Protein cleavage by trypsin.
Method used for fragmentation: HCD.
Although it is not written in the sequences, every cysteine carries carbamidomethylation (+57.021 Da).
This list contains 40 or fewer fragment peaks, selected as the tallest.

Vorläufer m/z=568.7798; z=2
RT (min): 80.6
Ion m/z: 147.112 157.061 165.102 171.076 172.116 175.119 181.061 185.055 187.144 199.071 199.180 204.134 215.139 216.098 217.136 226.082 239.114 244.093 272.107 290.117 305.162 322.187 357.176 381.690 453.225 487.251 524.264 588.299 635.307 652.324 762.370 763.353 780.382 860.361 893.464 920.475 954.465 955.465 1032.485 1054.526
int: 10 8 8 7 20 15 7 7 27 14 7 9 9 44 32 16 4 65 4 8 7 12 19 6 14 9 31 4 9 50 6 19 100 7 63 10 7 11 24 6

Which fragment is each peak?
175.119 (y_1 +R), 322.187 (y_2 +F), 453.225 (y_3 +M), 524.264 (y_4 +A), 652.324 (y_5 +Q), 780.382 (y_6 +Q), 893.464 (y_7 +I), 244.093 (b_2 +NE), 357.176 (b_3 +I), 305.162 (y_2-17), 763.353 (y_6-17), 226.082 (b_2-18), 216.098 (a_2)

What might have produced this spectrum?
NEIQQAMFR [very strong, 99%]

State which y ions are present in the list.
y1, y2, y3, y4, y5, y6 and y7.